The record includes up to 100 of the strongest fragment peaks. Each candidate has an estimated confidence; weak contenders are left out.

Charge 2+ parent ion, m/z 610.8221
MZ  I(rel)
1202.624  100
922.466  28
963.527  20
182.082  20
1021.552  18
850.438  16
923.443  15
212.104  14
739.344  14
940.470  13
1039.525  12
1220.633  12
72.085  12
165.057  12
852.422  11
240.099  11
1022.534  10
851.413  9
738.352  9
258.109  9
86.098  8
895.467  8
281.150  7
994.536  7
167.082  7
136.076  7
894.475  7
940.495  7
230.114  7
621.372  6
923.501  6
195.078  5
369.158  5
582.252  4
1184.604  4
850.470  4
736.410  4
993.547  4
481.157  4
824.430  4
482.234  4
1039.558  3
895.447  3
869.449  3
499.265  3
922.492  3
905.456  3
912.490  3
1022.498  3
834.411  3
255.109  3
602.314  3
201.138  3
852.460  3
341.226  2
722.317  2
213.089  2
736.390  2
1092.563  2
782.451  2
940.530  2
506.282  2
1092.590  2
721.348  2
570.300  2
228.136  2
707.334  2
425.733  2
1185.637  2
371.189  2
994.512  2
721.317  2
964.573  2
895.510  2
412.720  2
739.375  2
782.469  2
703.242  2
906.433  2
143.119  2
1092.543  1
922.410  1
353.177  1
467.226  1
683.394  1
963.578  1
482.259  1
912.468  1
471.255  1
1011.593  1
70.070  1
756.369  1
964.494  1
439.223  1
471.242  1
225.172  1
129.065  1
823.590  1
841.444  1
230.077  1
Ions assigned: y1+ +Y at 182.082, y2+ +V at 281.150, y5+ +RLA at 621.372, y6+ +D at 736.390, y7+ +N at 850.438, y7++ at 425.733, y8+ +L at 963.527, y8++ at 482.259, y9+ +E at 1092.563, b2+ +QE at 258.109, b3+ +L at 371.189, b6+ +NDR at 756.369, b7+ +L at 869.449, b8+ +A at 940.495, b9+ +V at 1039.558, b2-H2O+ at 240.099, b3-H2O+ at 353.177, b4-H2O+ at 467.226, b5-H2O+ at 582.252, b6-H2O+ at 738.352, b6-NH3+ at 739.344, b7-NH3+ at 852.422, b8-H2O+ at 922.466, b8-NH3+ at 923.443, b9-H2O+ at 1021.552, b9-NH3+ at 1022.534, a2+ at 230.114, a8+ at 912.490, precursor-NH3++ at 602.314, precursor+ at 1220.633, int(LN) at 228.136, int(ND) at 230.077, int(LNDR) at 499.265, immonium L/I at 86.098, immonium Y at 136.076
Ranked matches:
1) QELNDRLAVY	0.99
Monoisotopic mass: 1219.6197 Da
Precursor mass error: +8.1 ppm
Cleavages seen: 9 of 9
Protein's organism: Homo sapiens
Neutral mass: 1219.630 Da
Residues whose order the peaks leave open: none

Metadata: Sample source (organism): Homo sapiens. The peptides were measured without protease digestion. The instrument was TripleTOF 5600.